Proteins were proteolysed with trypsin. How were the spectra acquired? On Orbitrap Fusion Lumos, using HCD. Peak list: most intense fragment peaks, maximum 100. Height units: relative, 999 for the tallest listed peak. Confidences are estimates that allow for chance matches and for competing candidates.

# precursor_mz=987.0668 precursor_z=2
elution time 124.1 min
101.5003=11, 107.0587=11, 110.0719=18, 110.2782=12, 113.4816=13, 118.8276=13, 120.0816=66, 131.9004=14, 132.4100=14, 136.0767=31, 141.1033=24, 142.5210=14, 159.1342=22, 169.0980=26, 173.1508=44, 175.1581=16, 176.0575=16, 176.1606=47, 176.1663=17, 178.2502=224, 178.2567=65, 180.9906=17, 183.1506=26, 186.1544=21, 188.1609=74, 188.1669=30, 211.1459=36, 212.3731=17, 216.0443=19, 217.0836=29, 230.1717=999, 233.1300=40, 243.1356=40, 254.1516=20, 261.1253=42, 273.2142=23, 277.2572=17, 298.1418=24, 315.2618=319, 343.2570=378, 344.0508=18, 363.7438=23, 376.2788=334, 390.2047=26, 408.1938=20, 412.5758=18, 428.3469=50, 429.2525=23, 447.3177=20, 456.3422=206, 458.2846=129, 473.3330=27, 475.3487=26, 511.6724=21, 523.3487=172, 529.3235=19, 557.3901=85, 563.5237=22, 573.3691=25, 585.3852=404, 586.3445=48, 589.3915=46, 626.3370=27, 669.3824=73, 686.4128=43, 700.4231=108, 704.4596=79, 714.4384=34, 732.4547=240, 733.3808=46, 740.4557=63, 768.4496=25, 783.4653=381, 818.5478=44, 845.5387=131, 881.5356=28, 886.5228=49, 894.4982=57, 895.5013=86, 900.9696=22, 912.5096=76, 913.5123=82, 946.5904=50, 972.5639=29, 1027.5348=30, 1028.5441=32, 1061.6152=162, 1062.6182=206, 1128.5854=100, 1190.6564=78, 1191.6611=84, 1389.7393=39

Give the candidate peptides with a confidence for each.
(tmt)-ILEFITDEPYFK(tmt)
Posterior probability: 99%
Other candidates: none close

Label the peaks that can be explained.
{"Imm-F": 120.0816, "Imm-Y": 136.0767, "internal TD": 217.0836, "cleaved tag": 230.1717, "internal PY-28": 233.1300, "internal LE": 243.1356, "internal PY": 261.1253, "a1": 315.2618, "b1": 343.2570, "y1": 376.2788, "internal LEF": 390.2047, "internal PYF": 408.1938, "a2": 428.3469, "b2": 456.3422, "y2": 523.3487, "a3": 557.3901, "b3": 585.3852, "y3-17": 669.3824, "y3": 686.4128, "a4": 704.4596, "b4-18": 714.4384, "b4": 732.4547, "y4": 783.4653, "b5": 845.5387, "y5-18": 894.4982, "y5": 912.5096, "y5 isotope": 913.5123, "b6": 946.5904, "y6": 1027.5348, "y6 isotope": 1028.5441, "b7": 1061.6152, "b7 isotope": 1062.6182, "y7": 1128.5854, "b8": 1190.6564, "b8 isotope": 1191.6611}

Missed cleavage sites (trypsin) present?
Count: 0.

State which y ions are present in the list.
y1, y2, y3, y4, y5, y6 and y7.

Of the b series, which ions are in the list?
b1, b2, b3, b4, b5, b6, b7 and b8.

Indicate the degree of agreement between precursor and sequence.
Computed m/z 987.0554, giving +11.5 ppm error.